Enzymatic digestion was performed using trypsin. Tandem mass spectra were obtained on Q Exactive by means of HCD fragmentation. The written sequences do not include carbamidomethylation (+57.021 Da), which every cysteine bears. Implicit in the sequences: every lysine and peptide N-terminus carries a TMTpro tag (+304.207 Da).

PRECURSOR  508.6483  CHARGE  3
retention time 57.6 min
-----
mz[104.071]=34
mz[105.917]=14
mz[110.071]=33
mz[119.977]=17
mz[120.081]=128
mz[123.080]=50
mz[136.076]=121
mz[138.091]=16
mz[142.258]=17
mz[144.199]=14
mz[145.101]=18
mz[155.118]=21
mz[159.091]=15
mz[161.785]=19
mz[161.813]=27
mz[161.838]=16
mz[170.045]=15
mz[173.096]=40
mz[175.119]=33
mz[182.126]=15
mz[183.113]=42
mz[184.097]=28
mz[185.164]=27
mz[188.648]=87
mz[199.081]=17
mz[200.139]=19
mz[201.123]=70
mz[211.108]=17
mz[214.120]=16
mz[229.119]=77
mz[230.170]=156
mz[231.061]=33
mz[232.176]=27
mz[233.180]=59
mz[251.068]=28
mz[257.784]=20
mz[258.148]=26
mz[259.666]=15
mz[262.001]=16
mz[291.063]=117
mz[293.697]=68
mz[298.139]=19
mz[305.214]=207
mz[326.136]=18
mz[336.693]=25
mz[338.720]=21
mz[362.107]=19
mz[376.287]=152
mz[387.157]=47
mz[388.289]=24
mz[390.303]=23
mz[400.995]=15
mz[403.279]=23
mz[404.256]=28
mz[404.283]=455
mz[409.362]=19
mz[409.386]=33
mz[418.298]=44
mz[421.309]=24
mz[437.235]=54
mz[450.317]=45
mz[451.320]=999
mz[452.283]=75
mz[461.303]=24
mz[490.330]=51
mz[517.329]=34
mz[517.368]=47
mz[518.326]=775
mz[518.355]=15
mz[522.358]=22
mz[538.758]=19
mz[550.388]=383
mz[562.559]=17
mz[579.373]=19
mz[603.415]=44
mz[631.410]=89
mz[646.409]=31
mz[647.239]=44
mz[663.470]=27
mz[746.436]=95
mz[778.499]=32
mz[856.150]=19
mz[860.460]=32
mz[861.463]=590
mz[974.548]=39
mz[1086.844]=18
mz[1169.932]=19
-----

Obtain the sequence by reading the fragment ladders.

Precursor neutral mass is 1522.923 Da (m/z 508.6483, charge state 3+).

y-ion series, C-terminus onward, starting at 19.018 (water plus a proton):
y1 451.320: +432.302 = K(+304.21)
y2 550.388: +99.068 = V
y3 663.470: +113.082 = L/I
y4 778.499: +115.029 = D
The last y ion falls 745.43 short of MH+, which corresponds to a gap of unknown composition

b ladder, read from the N-terminal end, beginning with a proton (1.007):
b1 404.283: +403.276 = V with the terminal +304.21
b2 518.326: +114.043 = N
b3 631.410: +113.084 = L/I
b4 746.436: +115.026 = D
b5 861.463: +115.027 = D
b6 974.548: +113.085 = L/I
Beyond the last b ion, up to the whole peptide (MH+, less water): 531.37 = tentatively K(+304.21) + V, order unknown

We match the spectrum to VNIDDLVK, calculated mass 1522.922 Da. The steps do not tell L from I, so the letters chosen there are not shown by the ladders.

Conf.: 99%
Peak assignments:
| m/z | ion |
|---|---|
| 451.320 | y1 |
| 518.326 | b2 |
| 861.463 | b5 |
| 404.283 | b1 |
| 550.388 | y2 |
| 305.214 | tag ion |
| 376.287 | a1 |
| 746.436 | b4 |
| 631.410 | b3 |
| 229.119 | int. ID |
| 201.123 | int. ID-CO |
| 490.330 | a2 |
| 603.415 | a3 |
| 974.548 | b6 |
| 231.061 | int. DD |
| 778.499 | y4 |
| 663.470 | y3 |